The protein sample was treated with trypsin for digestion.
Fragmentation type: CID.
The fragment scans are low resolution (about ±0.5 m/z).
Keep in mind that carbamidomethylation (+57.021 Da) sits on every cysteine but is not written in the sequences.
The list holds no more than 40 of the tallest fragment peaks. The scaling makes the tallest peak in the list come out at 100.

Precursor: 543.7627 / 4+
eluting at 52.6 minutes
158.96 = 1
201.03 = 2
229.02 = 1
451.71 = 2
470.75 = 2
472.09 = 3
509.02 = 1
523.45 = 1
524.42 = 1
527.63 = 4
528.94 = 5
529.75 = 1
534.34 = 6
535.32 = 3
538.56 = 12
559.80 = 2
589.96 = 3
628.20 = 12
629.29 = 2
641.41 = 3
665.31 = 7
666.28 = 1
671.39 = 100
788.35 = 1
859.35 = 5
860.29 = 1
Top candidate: ASSGGQSNPGSSTPAPGAAQLSSR [weak, 60%]
Neutral mass: 2171.022 Da
What each peak is:
559.80	b13 2+
665.31	y14 2+
671.39	b8-H2O